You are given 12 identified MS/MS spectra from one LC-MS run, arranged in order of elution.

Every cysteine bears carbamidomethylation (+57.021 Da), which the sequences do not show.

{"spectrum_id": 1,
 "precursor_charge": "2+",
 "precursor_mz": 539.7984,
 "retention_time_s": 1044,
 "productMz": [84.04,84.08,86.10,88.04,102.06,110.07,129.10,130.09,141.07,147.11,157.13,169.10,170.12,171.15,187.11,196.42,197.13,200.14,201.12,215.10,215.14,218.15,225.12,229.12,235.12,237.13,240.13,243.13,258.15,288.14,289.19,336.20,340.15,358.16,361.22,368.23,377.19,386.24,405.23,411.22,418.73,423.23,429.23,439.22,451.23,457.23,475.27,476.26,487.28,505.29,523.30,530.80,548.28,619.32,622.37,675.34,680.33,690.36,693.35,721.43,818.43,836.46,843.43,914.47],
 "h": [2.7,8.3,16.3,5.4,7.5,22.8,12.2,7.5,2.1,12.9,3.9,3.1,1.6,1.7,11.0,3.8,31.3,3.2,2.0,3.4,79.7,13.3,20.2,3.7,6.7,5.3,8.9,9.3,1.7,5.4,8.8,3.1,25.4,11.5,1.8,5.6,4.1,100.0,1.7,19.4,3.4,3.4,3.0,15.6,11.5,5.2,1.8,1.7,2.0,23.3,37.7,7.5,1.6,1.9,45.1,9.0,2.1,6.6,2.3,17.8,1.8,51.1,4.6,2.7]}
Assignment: ELDVVHPAAK, 99%
PTMs: none; Cleavages seen: 9 of 9; Protein's organism: Sordaria macrospora; Precursor neutral mass: 1077.582 Da; Residues the ladder does not order: none
Matched peaks: 147.11 y1, 218.15 y2, 289.19 y3, 386.24 y4, 523.30 y5, 622.37 y6, 721.43 y7, 361.22 y7²⁺, 836.46 y8, 418.73 y8²⁺, 475.27 y9²⁺, 243.13 b2, 358.16 b3, 457.23 b4, 693.35 b6, 129.10 y1-H2O, 130.09 y1-NH3, 200.14 y2-H2O, 201.12 y2-NH3, 368.23 y4-H2O, 225.12 b2-H2O, 340.15 b3-H2O, 439.22 b4-H2O, 675.34 b6-H2O, 843.43 b8-H2O, 914.47 b9-H2O, 102.06 a1, 215.14 a2, 429.23 a4, 530.80 parent-H2O²⁺, 169.10 PA internal, 187.11 DV-CO internal, 215.10 DV internal, 229.12 LD internal, 235.12 HP internal, 237.13 VH internal, 240.13 PAA internal, 336.20 VVH internal, 377.19 HPAA internal, 405.23 VHPA internal, 451.23 DVVH internal, 84.04 imm E-H2O, 84.08 imm K-NH3, 86.10 imm L/I, 88.04 imm D, 110.07 imm H

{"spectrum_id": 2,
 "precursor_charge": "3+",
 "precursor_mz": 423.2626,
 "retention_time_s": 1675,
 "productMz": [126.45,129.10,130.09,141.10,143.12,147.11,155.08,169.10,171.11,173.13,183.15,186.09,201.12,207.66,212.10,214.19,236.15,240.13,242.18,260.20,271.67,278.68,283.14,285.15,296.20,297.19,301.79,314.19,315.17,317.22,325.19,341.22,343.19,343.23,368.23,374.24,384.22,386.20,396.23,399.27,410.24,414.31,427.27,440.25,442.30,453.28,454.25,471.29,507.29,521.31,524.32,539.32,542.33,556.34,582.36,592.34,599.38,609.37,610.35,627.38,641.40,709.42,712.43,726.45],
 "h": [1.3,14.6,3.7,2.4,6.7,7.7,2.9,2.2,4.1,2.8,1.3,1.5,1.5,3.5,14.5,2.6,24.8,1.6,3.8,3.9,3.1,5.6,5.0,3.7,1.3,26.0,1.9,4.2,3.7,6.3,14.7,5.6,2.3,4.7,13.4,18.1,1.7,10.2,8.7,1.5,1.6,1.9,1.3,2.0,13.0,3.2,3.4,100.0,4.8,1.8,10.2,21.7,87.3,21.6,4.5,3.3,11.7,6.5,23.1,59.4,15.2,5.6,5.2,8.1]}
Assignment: KITVNAVAPGGIK, 99%
PTMs: none; Cleavages seen: 11 of 12; Precursor neutral mass: 1266.766 Da; Residues the ladder does not order: K1-I2
Matched peaks: 147.11 y1, 260.20 y2, 317.22 y3, 374.24 y4, 471.29 y5, 236.15 y5²⁺, 542.33 y6, 271.67 y6²⁺, 641.40 y7, 712.43 y8, 242.18 b2, 343.23 b3, 442.30 b4, 556.34 b5, 278.68 b5²⁺, 627.38 b6, 314.19 b6²⁺, 726.45 b7, 129.10 y1-H2O, 130.09 y1-NH3, 539.32 b5-NH3, 609.37 b6-H2O, 610.35 b6-NH3, 709.42 b7-NH3, 214.19 a2, 414.31 a4, 599.38 a6, 141.10 AP-CO internal, 143.12 AV-CO internal, 155.08 PG internal, 169.10 AP internal, 171.11 AV internal, 173.13 TV-CO internal, 186.09 NA internal, 201.12 TV internal, 212.10 PGG internal, 283.14 APGG internal, 285.15 VNA internal, 315.17 TVN internal, 325.19 VAPG internal, 384.22 VNAV internal, 386.20 TVNA internal

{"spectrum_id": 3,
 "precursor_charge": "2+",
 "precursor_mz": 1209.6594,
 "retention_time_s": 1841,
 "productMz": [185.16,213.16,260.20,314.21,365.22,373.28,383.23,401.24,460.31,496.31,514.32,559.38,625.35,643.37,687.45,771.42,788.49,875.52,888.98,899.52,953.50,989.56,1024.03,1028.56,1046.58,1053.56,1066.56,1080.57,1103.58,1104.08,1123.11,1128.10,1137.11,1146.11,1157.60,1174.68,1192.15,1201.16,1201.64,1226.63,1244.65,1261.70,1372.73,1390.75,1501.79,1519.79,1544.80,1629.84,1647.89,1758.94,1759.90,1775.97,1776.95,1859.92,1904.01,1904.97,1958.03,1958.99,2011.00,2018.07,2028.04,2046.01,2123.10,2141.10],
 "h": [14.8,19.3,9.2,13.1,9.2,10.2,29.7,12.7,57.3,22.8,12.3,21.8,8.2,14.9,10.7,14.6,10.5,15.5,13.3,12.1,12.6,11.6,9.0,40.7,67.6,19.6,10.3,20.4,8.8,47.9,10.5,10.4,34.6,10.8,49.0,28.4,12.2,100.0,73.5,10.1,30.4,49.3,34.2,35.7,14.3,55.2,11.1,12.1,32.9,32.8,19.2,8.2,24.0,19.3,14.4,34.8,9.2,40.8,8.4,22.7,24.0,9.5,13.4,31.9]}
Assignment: IVTSIEQKEESKGNSTQVSLIK, 99%
PTMs: none; Cleavages seen: 18 of 21; Protein's organism: Sordaria macrospora; Precursor neutral mass: 2417.304 Da; Residues the ladder does not order: I1-V2, T16-Q17, I21-K22
Matched peaks: 260.20 y2, 373.28 y3, 460.31 y4, 559.38 y5, 788.49 y7, 875.52 y8, 989.56 y9, 1046.58 y10, 1174.68 y11, 1261.70 y12, 1390.75 y13, 1519.79 y14, 1647.89 y15, 1904.97 y17, 2018.07 y18, 1103.58 y20²⁺, 213.16 b2, 314.21 b3, 401.24 b4, 514.32 b5, 643.37 b6, 771.42 b7, 899.52 b8, 1028.56 b9, 1157.60 b10, 1244.65 b11, 1372.73 b12, 1859.92 b17, 1958.99 b18, 1501.79 y14-H2O, 1758.94 y16-NH3, 383.23 b4-H2O, 496.31 b5-H2O, 625.35 b6-H2O, 1226.63 b11-H2O, 2028.04 b19-H2O, 2141.10 b20-H2O, 1128.10 b21-NH3²⁺, 185.16 a2

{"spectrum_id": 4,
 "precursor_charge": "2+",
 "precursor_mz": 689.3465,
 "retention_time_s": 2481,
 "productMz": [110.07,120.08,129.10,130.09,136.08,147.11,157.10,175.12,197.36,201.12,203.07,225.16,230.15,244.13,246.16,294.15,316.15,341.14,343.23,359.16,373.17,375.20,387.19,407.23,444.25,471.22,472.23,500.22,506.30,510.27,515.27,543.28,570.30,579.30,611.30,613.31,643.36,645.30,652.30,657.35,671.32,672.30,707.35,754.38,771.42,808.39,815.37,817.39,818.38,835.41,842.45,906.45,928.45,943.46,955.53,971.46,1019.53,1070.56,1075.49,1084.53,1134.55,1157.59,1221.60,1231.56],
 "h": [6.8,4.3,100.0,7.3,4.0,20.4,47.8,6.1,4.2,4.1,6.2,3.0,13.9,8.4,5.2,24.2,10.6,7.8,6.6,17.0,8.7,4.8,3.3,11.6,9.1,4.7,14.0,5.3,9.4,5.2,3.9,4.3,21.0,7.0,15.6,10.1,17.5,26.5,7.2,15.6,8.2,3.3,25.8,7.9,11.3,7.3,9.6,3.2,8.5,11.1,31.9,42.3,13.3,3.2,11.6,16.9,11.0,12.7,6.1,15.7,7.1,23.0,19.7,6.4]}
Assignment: GVSDLAQHYLM[Oxidation]K, 99%
PTMs: oxidation on M11; Cleavages seen: 10 of 11; Protein's organism: Sordaria macrospora; Precursor neutral mass: 1376.678 Da; Residues the ladder does not order: G1-V2
Matched peaks: 147.11 y1, 294.15 y2, 407.23 y3, 570.30 y4, 707.35 y5, 835.41 y6, 906.45 y7, 1019.53 y8, 510.27 y8²⁺, 1134.55 y9, 1221.60 y10, 611.30 y10²⁺, 157.10 b2, 244.13 b3, 359.16 b4, 472.23 b5, 543.28 b6, 808.39 b8, 971.46 b9, 1084.53 b10, 1231.56 b11, 130.09 y1-NH3, 230.15 y2-CH4SO, 343.23 y3-CH4SO, 506.30 y4-CH4SO, 643.36 y5-CH4SO, 771.42 y6-CH4SO, 818.38 y6-NH3, 842.45 y7-CH4SO, 955.53 y8-CH4SO, 1070.56 y9-CH4SO, 1157.59 y10-CH4SO, 579.30 y10-CH4SO²⁺, 341.14 b4-H2O, 129.10 a2, 943.46 a9, 657.35 parent-CH4SO²⁺, 203.07 SD internal, 316.15 SDL internal, 387.19 SDLA internal, 500.22 AQHY internal, 110.07 imm H, 136.08 imm Y

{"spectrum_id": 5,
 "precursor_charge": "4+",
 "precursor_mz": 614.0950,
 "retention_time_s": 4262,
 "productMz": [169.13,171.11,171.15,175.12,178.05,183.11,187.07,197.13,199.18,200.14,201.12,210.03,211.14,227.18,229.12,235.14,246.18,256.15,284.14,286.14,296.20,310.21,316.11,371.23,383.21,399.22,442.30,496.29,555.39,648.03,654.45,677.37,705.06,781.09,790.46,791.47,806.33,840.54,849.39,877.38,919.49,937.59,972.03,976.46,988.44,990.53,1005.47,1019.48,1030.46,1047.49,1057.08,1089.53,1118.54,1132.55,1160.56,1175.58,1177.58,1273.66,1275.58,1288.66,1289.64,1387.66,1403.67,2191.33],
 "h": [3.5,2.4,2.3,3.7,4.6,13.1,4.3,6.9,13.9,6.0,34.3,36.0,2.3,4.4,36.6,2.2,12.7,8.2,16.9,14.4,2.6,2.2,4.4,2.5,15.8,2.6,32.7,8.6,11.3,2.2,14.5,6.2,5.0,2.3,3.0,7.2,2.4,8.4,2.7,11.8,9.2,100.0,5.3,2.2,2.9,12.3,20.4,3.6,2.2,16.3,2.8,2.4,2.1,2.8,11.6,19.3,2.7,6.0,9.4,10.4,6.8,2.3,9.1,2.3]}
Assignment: IDLGIGAYRDENAKPWVLPVVK, 90%
PTMs: none; Cleavages seen: 9 of 21; Protein's organism: Sordaria macrospora; Precursor neutral mass: 2452.351 Da; Residues the ladder does not order: I1-D2, L3-G4, G6-K14, P19-V20, V21-K22
Matched peaks: 246.18 y2, 442.30 y4, 555.39 y5, 654.45 y6, 840.54 y7, 937.59 y8, 648.03 y17³⁺, 229.12 b2, 399.22 b4, 201.12 a2, 371.23 a4, 286.14 DLG internal, 296.20 PVV internal, 310.21 VLP internal, 383.21 PWV internal, 496.29 PWVL internal

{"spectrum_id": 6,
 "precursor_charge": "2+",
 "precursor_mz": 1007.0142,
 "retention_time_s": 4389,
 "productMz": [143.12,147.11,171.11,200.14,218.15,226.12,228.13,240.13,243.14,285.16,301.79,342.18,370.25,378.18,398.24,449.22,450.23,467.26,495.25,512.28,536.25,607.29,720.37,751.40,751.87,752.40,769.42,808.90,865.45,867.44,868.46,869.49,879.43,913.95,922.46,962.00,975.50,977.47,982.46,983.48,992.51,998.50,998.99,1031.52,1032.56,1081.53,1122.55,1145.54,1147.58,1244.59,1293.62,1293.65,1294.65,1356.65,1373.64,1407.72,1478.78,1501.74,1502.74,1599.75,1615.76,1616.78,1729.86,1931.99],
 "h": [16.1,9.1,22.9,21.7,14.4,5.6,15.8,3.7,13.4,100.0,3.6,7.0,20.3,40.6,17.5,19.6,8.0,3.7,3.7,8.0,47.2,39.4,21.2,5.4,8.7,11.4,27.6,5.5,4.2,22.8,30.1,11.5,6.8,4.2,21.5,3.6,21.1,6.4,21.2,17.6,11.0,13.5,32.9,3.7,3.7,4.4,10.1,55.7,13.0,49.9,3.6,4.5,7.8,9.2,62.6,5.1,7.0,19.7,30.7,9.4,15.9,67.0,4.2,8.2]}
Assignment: AVNINKEVYDFLASACAK, 99%
PTMs: only the fixed ones; Cleavages seen: 16 of 17; Protein's organism: Sordaria macrospora; Precursor neutral mass: 2012.014 Da; Residues the ladder does not order: A1-V2
Matched peaks: 147.11 y1, 218.15 y2, 378.18 y3, 449.22 y4, 536.25 y5, 607.29 y6, 720.37 y7, 867.44 y8, 982.46 y9, 1145.54 y10, 1244.59 y11, 1373.64 y12, 1501.74 y13, 1615.76 y14, 171.11 b2, 285.16 b3, 398.24 b4, 512.28 b5, 769.42 b7, 1293.65 b11, 200.14 y2-H2O, 495.25 b5-NH3, 751.40 b7-H2O, 752.40 b7-NH3, 143.12 a2, 370.25 a4, 998.50 parent-NH3²⁺, 228.13 NI internal, 243.14 NK internal, 1502.74 y13 13C

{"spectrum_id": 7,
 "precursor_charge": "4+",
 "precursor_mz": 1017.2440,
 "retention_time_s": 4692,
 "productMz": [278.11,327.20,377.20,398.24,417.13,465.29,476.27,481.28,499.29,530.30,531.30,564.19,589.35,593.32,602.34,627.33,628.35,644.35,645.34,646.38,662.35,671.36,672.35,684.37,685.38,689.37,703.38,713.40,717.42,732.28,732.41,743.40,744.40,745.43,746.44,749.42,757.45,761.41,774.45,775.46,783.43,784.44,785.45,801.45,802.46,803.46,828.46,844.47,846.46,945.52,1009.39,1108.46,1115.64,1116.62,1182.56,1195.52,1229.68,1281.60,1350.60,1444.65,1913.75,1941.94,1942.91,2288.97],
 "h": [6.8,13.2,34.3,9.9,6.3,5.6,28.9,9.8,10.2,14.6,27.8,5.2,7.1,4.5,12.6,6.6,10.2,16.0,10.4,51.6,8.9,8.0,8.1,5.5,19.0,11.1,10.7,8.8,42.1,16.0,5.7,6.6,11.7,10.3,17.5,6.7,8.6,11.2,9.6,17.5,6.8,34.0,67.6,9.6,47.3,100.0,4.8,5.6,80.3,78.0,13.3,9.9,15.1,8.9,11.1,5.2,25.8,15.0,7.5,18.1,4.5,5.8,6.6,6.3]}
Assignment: VLNATYVTDDSGTGIVHQAPAFGEDDYNVAVEAGIVTEK, 90%
PTMs: none; Cleavages seen: 14 of 38; Protein's organism: Sordaria macrospora; Precursor neutral mass: 4064.947 Da; Residues the ladder does not order: V1-N3, T8-Y27, V29-A30, T37-K39
Matched peaks: 377.20 y3, 476.27 y4, 589.35 y5, 646.38 y6, 717.42 y7, 846.46 y8, 945.52 y9, 1115.64 y11, 1229.68 y12, 327.20 b3, 398.24 b4, 499.29 b5, 662.35 b6, 761.41 b7, 828.46 y8-H2O, 481.28 b5-H2O, 644.35 b6-H2O, 743.40 b7-H2O, 744.40 b7-NH3, 844.47 b8-H2O, 417.13 GEDD internal

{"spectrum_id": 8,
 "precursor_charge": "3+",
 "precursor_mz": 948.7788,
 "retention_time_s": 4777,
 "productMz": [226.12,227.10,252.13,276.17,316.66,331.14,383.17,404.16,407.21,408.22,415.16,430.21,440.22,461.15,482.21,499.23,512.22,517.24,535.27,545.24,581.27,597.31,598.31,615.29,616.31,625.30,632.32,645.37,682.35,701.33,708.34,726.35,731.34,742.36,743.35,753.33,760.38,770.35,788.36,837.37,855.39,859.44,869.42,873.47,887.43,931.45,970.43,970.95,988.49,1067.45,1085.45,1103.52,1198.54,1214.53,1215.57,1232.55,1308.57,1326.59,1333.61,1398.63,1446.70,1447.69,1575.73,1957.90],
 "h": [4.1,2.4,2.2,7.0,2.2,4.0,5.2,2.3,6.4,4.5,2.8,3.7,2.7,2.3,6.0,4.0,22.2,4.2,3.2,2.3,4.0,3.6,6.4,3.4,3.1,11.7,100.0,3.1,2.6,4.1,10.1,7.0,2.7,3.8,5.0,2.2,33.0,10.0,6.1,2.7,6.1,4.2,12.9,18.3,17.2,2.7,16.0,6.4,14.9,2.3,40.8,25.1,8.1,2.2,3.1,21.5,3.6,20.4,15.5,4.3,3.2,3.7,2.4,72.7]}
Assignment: SVGCIVDGVPPGMELTEDDIQPQMTR, 99%
PTMs: only the fixed ones; Cleavages seen: 18 of 25; Protein's organism: Sordaria macrospora; Precursor neutral mass: 2843.315 Da; Residues the ladder does not order: S1-C4, P10-M13, T25-R26
Matched peaks: 276.17 y2, 407.21 y3, 535.27 y4, 632.32 y5, 316.66 y5²⁺, 760.38 y6, 873.47 y7, 988.49 y8, 1103.52 y9, 1232.55 y10, 1333.61 y11, 1446.70 y12, 1575.73 y13, 1957.90 y17, 404.16 b4, 517.24 b5, 616.31 b6, 731.34 b7, 788.36 b8, 887.43 b9, 1398.63 b14, 615.29 y5-NH3, 742.36 y6-H2O, 743.35 y6-NH3, 1214.53 y10-H2O, 970.95 y17-NH3²⁺, 226.12 b3-H2O, 499.23 b5-H2O, 598.31 b6-H2O, 770.35 b8-H2O, 869.42 b9-H2O, 859.44 a9, 252.13 PPG internal, 331.14 GCI internal, 383.17 PPGM internal, 415.16 PGME internal, 430.21 VGCI internal, 461.15 TEDD internal, 512.22 PPGME internal, 625.30 PPGMEL internal

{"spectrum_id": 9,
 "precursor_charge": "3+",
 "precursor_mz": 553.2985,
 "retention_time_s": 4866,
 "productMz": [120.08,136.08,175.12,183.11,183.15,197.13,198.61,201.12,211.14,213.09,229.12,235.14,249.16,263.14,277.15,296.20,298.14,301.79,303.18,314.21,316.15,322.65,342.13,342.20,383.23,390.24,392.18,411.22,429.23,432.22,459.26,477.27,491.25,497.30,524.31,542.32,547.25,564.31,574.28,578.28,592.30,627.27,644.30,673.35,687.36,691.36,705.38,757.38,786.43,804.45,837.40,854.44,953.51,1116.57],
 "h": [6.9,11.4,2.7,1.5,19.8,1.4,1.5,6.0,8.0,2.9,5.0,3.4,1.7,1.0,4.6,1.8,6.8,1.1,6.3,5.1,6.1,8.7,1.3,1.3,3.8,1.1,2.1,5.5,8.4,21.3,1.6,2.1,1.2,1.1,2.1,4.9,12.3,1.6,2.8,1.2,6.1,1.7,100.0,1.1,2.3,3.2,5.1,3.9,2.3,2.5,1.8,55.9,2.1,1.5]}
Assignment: LDSLIYVPLPDEAGR, 99%
PTMs: none; Cleavages seen: 12 of 14; Protein's organism: Sordaria macrospora; Precursor neutral mass: 1656.874 Da; Residues the ladder does not order: L1-D2, A13-G14
Matched peaks: 175.12 y1, 303.18 y3, 432.22 y4, 547.25 y5, 644.30 y6, 322.65 y6²⁺, 757.38 y7, 854.44 y8, 1116.57 y10, 229.12 b2, 316.15 b3, 429.23 b4, 542.32 b5, 705.38 b6, 804.45 b7, 627.27 y6-NH3, 298.14 b3-H2O, 411.22 b4-H2O, 524.31 b5-H2O, 687.36 b6-H2O, 786.43 b7-H2O, 201.12 a2, 183.15 PL-CO internal, 197.13 VP internal, 211.14 PL internal, 213.09 PD internal, 235.14 YV-CO internal, 249.16 IY-CO internal, 263.14 YV internal, 277.15 IY internal, 296.20 SLI-H2O internal, 314.21 SLI internal, 342.13 PDE internal, 390.24 LIY internal, 477.27 SLIY internal, 136.08 imm Y

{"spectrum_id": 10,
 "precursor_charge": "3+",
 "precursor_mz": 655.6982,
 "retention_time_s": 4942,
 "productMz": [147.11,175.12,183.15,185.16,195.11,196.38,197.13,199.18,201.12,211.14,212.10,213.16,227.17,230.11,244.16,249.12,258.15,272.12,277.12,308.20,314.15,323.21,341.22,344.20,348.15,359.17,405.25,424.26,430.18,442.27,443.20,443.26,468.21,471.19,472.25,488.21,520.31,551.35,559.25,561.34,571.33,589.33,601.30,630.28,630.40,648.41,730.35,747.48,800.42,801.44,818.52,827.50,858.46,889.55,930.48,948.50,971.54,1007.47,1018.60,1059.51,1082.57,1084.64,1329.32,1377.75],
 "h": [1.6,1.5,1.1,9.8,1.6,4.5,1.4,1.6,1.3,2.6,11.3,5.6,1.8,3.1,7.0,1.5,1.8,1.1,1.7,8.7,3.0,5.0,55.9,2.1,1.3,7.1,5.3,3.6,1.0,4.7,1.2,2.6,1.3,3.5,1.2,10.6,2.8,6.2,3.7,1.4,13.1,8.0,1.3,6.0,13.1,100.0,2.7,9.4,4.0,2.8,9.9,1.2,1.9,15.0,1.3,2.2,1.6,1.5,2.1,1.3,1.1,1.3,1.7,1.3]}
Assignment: LVQTFPNFEAAVPPLPPK, 99%
PTMs: none; Cleavages seen: 13 of 17; Protein's organism: Sordaria macrospora; Precursor neutral mass: 1964.073 Da; Residues the ladder does not order: L1-V2, P6-N7, P14-P16
Matched peaks: 147.11 y1, 244.16 y2, 551.35 y5, 648.41 y6, 747.48 y7, 818.52 y8, 889.55 y9, 1018.60 y10, 213.16 b2, 341.22 b3, 442.27 b4, 589.33 b5, 800.42 b7, 323.21 b3-H2O, 424.26 b4-H2O, 571.33 b5-H2O, 1059.51 b9-NH3, 185.16 a2, 561.34 a5, 183.15 PL-CO internal, 195.11 PP internal, 197.13 VP internal, 211.14 PL internal, 212.10 PN internal, 230.11 QT internal, 249.12 TF internal, 272.12 EAA internal, 277.12 FE internal, 308.20 PPL internal, 348.15 FEA internal, 359.17 FPN internal, 405.25 PPLP internal, 488.21 PNFE internal, 559.25 PNFEA internal, 630.28 PNFEAA internal

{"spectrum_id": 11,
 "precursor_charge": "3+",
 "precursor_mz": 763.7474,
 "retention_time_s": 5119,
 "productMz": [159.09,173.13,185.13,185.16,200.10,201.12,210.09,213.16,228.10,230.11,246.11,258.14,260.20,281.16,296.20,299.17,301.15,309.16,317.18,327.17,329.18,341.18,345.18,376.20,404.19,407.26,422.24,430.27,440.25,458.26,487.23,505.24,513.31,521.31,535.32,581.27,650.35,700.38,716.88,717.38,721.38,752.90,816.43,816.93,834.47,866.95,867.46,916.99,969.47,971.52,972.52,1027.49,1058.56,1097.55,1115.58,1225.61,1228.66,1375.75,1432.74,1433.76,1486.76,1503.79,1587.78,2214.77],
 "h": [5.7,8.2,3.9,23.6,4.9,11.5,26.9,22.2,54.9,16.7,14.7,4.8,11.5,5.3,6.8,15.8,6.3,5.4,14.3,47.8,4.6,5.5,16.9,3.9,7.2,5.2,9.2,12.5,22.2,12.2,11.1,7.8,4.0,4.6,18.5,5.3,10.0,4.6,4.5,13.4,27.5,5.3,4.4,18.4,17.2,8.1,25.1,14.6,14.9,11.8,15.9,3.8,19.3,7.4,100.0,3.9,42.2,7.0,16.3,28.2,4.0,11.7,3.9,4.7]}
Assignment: GSTVLVTGAAGFIGSHIADQFLK, 99%
PTMs: none; Cleavages seen: 18 of 22; Protein's organism: Sordaria macrospora; Precursor neutral mass: 2288.220 Da; Residues the ladder does not order: G1-T3, G8-A9, L22-K23
Matched peaks: 260.20 y2, 407.26 y3, 535.32 y4, 650.35 y5, 721.38 y6, 834.47 y7, 971.52 y8, 1058.56 y9, 1115.58 y10, 1228.66 y11, 1375.75 y12, 1432.74 y13, 716.88 y13²⁺, 1503.79 y14, 816.43 y16²⁺, 866.95 y17²⁺, 246.11 b3, 345.18 b4, 458.26 b5, 1486.76 y14-NH3, 228.10 b3-H2O, 327.17 b4-H2O, 440.25 b5-H2O, 317.18 a4, 430.27 a5, 173.13 TV-CO internal, 185.13 IA internal, 185.16 VL-CO internal, 200.10 GAA internal, 201.12 TV internal, 213.16 VL internal, 230.11 TGA internal, 258.14 VTG internal, 301.15 TGAA internal, 329.18 VTGA internal

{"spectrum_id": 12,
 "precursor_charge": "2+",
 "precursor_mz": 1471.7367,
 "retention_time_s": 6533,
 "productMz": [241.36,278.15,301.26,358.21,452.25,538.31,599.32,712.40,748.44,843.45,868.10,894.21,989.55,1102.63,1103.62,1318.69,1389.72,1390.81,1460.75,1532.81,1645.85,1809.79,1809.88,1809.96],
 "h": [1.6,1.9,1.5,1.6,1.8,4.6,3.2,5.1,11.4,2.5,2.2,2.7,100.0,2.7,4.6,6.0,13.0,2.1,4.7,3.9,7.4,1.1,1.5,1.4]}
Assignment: VLSEDNFESLYNAAASEIPGSPIFIMK, 90%
PTMs: none; Cleavages seen: 8 of 26; Protein's organism: Sordaria macrospora; Precursor neutral mass: 2941.459 Da; Residues the ladder does not order: V1-Y11, N12-A14, S16-E17, P19-S21, P22-I23, F24-I25, M26-K27
Matched peaks: 278.15 y2, 538.31 y4, 748.44 y6, 989.55 y9, 1102.63 y10, 1318.69 y12, 1389.72 y13, 1645.85 y16, 358.21 PIF internal, 452.25 PGSPI internal, 599.32 PGSPIF internal

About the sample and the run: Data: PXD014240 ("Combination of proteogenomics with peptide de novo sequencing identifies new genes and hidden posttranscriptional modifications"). Sample origin: Sordaria macrospora. The protease here was trypsin.